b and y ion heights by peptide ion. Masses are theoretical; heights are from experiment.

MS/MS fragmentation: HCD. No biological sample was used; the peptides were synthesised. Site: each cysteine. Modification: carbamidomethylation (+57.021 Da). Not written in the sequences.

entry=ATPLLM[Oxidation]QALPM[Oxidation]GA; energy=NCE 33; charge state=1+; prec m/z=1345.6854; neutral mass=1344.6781
# Peak m/z	Abund	label
1173.60	5	y11
955.53	31	b9
842.44	55	b8
771.41	19	b7
643.35	13	b6
504.25	17	y5
496.31	14	b5
391.16	100	y4
383.23	11	b4
294.11	6	y3

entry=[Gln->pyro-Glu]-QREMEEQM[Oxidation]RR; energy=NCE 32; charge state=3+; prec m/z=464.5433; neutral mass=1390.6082
# Peak m/z	Abund	label
914.37	9	b7
786.31	60	b6
657.27	100	b5
609.26	9	b9²⁺
562.74	38	y8²⁺
528.22	73	b4
498.22	38	y7²⁺
432.70	23	y6²⁺
397.18	54	b3
368.18	47	y5²⁺
329.14	5	b5²⁺
303.66	40	y4²⁺
268.14	34	b2
199.10	3	b3²⁺
175.12	48	y1
166.11	11	y2²⁺

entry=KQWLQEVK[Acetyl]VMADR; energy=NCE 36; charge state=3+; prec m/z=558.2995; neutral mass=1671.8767
# Peak m/z	Abund	label
1082.60	5	b8
989.51	8	y8
912.49	20	b7
860.47	14	y7
813.43	22	b6
761.40	69	y6
684.38	12	b5
591.29	100	y5
556.32	17	b4
492.22	80	y4
443.24	9	b3
381.20	7	y6²⁺
361.18	27	y3
290.15	6	y2
257.16	5	b2
222.12	1	b3²⁺
175.12	38	y1

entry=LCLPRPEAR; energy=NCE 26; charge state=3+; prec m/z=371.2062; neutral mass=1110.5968
# Peak m/z	Abund	label
499.76	100	y8²⁺
472.25	5	y4
419.75	59	y7²⁺
363.21	28	y6²⁺
274.12	8	b2
246.16	15	y2
175.12	3	y1

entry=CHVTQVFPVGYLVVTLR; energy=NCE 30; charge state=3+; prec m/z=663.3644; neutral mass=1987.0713
# Peak m/z	Abund	label
1125.55	8	b10
1116.68	88	y10
1019.62	27	y9
920.56	88	y8
872.41	67	b7
863.53	24	y7
725.34	100	b6
700.47	34	y6
632.38	4	y11²⁺
626.27	47	b5
587.39	59	y5
563.28	3	b10²⁺
558.84	21	y10²⁺
498.21	6	b4
488.32	29	y4
485.23	8	b8²⁺
436.71	9	b7²⁺
397.17	17	b3
389.25	8	y3
363.17	4	b6²⁺
313.64	7	b5²⁺
298.10	13	b2
288.20	2	y2
175.12	12	y1

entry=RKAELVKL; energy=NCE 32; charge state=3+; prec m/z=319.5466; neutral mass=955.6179
# Peak m/z	Abund	label
697.44	26	b6
598.37	76	b5
485.28	100	b4
359.27	15	y3
356.24	16	b3
299.69	20	b5²⁺
285.20	26	b2
260.20	55	y2
236.68	4	y4²⁺
178.62	10	b3²⁺
143.11	4	b2²⁺
132.10	40	y1

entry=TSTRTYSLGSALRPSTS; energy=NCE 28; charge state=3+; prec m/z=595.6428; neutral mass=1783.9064
# Peak m/z	Abund	label
1054.52	6	b10
988.54	13	y10
967.48	23	b9
910.46	31	b8
875.46	100	y9
842.44	8	y16²⁺
840.44	20	b16²⁺
818.44	44	y8
798.92	19	y15²⁺
797.38	62	b7
789.92	18	b15²⁺
731.40	47	y7
710.35	14	b6
697.87	49	b13²⁺
660.37	83	y6
563.28	10	b11²⁺
547.28	40	y5
527.76	8	b10²⁺
484.25	10	b9²⁺
455.74	7	b8²⁺
446.24	4	b4
438.23	8	y9²⁺
409.72	6	y8²⁺
399.19	6	b7²⁺
391.18	26	y4
366.21	3	y7²⁺
290.13	3	b3
207.10	10	y2
189.09	15	b2
106.05	24	y1

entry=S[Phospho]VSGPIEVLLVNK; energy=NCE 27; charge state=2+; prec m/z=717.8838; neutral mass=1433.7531
# Peak m/z	Abund	label
1174.61	4	b11
1168.69	100	y11
1081.66	96	y10
1075.54	3	b10
1024.64	89	y9
927.59	13	y8
814.50	65	y7
685.46	46	y6
586.39	43	y5
584.85	36	y11²⁺
541.33	19	y10²⁺
512.82	63	y9²⁺
473.31	55	y4
411.13	5	b4
360.22	60	y3
354.11	30	b3
267.07	44	b2
261.16	96	y2
147.11	16	y1

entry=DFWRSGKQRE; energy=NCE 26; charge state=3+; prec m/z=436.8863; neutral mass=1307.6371
# Peak m/z	Abund	label
704.37	1	y6
597.31	8	y9²⁺
560.32	1	y4
523.78	100	y8²⁺
432.22	7	y3
430.74	10	y7²⁺
263.10	4	b2

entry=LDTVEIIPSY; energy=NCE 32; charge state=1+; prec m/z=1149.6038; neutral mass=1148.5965
# Peak m/z	Abund	label
784.45	4	b7
671.36	55	b6
558.28	100	b5
479.25	13	y4
429.23	16	b4
366.17	45	y3
330.17	59	b3
269.11	6	y2
229.12	23	b2

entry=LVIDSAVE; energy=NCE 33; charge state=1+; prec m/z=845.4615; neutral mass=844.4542
# Peak m/z	Abund	label
698.41	4	b7
633.31	2	y6
599.34	26	b6
528.30	12	b5
520.22	1	y5
441.27	18	b4
405.20	3	y4
326.24	13	b3
318.17	2	y3
247.13	28	y2
213.16	100	b2
148.06	5	y1

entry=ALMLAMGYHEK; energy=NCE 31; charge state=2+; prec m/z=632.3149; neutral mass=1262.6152
# Peak m/z	Abund	label
1079.50	45	y9
948.46	63	y8
835.38	100	y7
764.34	43	y6
633.30	34	y5
596.80	4	y10²⁺
576.28	3	y4
540.25	18	y9²⁺
500.29	6	b5
474.73	10	y8²⁺
429.25	6	b4
413.21	15	y3
316.17	43	b3
276.16	4	y2
185.13	51	b2
147.11	12	y1